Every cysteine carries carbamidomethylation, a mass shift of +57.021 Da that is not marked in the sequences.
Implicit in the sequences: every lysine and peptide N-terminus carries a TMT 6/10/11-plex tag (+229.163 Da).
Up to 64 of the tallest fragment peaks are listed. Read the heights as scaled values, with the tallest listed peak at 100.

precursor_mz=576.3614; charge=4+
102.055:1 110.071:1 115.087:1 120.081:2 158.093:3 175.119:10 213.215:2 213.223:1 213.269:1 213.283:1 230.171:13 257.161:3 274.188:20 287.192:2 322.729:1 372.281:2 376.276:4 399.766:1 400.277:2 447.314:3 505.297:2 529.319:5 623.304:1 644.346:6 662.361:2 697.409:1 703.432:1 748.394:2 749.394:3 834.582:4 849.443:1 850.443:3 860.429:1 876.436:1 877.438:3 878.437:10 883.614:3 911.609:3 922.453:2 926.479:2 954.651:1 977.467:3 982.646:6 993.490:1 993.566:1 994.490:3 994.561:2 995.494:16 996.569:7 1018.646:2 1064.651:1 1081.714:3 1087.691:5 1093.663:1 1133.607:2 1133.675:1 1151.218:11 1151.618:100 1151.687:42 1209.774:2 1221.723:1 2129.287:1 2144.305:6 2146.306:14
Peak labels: 376.276 y1 | 834.582 y3 | 1093.663 y6 | 1221.723 y7 | 322.729 b2^2+ | 399.766 b4^2+ | 911.609 b5 | 982.646 b6 | 1081.714 b7 | 1209.774 b8 | 883.614 a5 | 954.651 a6 | 230.171 tag ion
Possible sequences:
  KGPGLAVQSGDKTK [0.90]
Elemental formula: C91[13C]16H184N22[15N]4O28
Theoretical neutral mass: 2301.4192 Da
Precursor error: -1.2 ppm
Matched intensity: 12%
Backbone bonds with an ion: 8 of 13
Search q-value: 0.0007
Species: Homo sapiens
Measured neutral mass: 2301.416 Da

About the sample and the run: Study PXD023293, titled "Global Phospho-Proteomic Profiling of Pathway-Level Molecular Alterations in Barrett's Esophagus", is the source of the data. Material from Homo sapiens was analysed. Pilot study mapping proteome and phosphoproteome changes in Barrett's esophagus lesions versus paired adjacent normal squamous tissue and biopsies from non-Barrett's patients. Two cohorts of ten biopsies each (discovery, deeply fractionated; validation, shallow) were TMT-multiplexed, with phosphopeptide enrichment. Conditions of this sample: material: esophageal biopsy; multiplexed: Barrett's esophagus, paired adjacent normal and non-Barrett's control biopsies. The peptides result from digestion with trypsin. Acquisition instrument: Q Exactive HF-X. Fragment peaks have been charge-reduced to 1+ wherever their charge could be determined.